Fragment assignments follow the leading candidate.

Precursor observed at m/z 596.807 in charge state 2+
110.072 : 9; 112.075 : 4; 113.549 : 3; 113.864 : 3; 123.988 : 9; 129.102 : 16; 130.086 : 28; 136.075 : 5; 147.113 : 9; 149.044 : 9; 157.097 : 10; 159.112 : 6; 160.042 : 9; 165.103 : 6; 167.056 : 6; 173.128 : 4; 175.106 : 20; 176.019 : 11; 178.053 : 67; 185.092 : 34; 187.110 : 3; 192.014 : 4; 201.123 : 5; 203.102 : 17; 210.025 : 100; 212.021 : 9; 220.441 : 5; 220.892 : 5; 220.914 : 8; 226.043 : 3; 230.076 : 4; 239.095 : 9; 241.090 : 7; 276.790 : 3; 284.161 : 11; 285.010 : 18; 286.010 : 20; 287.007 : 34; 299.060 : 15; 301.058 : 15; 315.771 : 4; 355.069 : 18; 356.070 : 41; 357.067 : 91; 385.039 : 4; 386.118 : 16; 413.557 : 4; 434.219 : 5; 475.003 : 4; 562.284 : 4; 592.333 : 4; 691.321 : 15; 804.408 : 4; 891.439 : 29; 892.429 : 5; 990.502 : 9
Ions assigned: 147.113 is y1+ +K, 434.219 is y4+ +TAD, 562.284 is y5+ +Q, 691.321 is y6+ +E, 804.408 is y7+ +I, 891.439 is y8+ +S, 990.502 is y9+ +V, 203.102 is b2+ +TT, 129.102 is y1-H2O+, 130.086 is y1-NH3+, 185.092 is b2-H2O+, 284.161 is b3-H2O+, 175.106 is a2+
Peptide call: TTVSIEQTADK, probability 0.99
Mods: none
Matched intensity: 24%
Bonds covered: 7 of 10
Observed mass: 1191.599 Da

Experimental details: The digestion used trypsin. Instrument: Orbitrap Fusion. Where isotope peaks gave a fragment's charge, it was converted to its singly charged m/z.